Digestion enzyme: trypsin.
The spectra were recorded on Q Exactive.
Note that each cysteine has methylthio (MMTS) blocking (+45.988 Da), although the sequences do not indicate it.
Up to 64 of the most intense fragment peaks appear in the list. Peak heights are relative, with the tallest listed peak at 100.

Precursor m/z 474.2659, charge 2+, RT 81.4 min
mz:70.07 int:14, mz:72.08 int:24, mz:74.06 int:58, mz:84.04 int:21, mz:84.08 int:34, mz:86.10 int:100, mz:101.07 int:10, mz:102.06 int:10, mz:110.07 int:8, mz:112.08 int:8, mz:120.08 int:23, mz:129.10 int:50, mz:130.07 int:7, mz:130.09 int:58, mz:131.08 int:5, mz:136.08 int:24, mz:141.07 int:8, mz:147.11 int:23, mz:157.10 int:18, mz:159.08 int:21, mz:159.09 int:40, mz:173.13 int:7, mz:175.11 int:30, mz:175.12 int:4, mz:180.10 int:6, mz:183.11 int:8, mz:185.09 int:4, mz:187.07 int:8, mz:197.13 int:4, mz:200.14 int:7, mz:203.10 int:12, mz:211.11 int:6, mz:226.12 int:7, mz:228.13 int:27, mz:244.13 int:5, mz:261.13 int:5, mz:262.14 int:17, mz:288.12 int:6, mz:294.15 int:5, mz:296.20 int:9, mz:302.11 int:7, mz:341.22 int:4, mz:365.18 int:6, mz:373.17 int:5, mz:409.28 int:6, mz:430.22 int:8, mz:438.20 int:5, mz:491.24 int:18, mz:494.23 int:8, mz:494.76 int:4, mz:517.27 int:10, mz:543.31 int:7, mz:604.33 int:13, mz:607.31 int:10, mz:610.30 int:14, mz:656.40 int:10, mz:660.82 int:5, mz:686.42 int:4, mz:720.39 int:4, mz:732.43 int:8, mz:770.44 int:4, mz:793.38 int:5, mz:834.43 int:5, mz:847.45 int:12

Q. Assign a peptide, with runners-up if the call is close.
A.
- LNLLEAM(+15.99)K (99%)

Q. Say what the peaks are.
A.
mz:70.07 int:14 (?), mz:72.08 int:24 (?), mz:74.06 int:58 (?), mz:84.04 int:21 (imm E-H2O), mz:84.08 int:34 (imm K-NH3), mz:86.10 int:100 (imm L/I), mz:101.07 int:10 (?), mz:102.06 int:10 (imm E), mz:110.07 int:8 (?), mz:112.08 int:8 (?), mz:120.08 int:23 (?), mz:129.10 int:50 (y1-H2O+), mz:130.07 int:7 (?), mz:130.09 int:58 (y1-NH3+), mz:131.08 int:5 (?), mz:136.08 int:24 (?), mz:141.07 int:8 (?), mz:147.11 int:23 (y1+), mz:157.10 int:18 (?), mz:159.08 int:21 (?), mz:159.09 int:40 (?), mz:173.13 int:7 (?), mz:175.11 int:30 (?), mz:175.12 int:4 (?), mz:180.10 int:6 (?), mz:183.11 int:8 (?), mz:185.09 int:4 (?), mz:187.07 int:8 (?), mz:197.13 int:4 (?), mz:200.14 int:7 (a2+), mz:203.10 int:12 (?), mz:211.11 int:6 (b2-NH3+), mz:226.12 int:7 (?), mz:228.13 int:27 (b2+), mz:244.13 int:5 (?), mz:261.13 int:5 (?), mz:262.14 int:17 (?), mz:288.12 int:6 (?), mz:294.15 int:5 (y2+), mz:296.20 int:9 (?), mz:302.11 int:7 (?), mz:341.22 int:4 (b3+), mz:365.18 int:6 (y3+), mz:373.17 int:5 (?), mz:409.28 int:6 (?), mz:430.22 int:8 (?), mz:438.20 int:5 (?), mz:491.24 int:18 (?), mz:494.23 int:8 (y4+), mz:494.76 int:4 (?), mz:517.27 int:10 (?), mz:543.31 int:7 (y5-CH4SO+), mz:604.33 int:13 (?), mz:607.31 int:10 (y5+), mz:610.30 int:14 (?), mz:656.40 int:10 (y6-CH4SO+), mz:660.82 int:5 (?), mz:686.42 int:4 (?), mz:720.39 int:4 (y6+), mz:732.43 int:8 (?), mz:770.44 int:4 (y7-CH4SO+), mz:793.38 int:5 (?), mz:834.43 int:5 (y7+), mz:847.45 int:12 (?)

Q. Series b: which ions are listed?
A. b2 and b3.

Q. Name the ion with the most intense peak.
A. m/z 86.10 corresponds to imm L/I, i.e. the immonium ion of leucine or isoleucine.

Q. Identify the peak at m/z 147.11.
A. The signal at m/z 147.11 is annotated y1+: the last residue (K), charge 1+.

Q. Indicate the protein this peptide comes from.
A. Eisosome protein 1 (EIS1, Q05050), residues 670 to 677.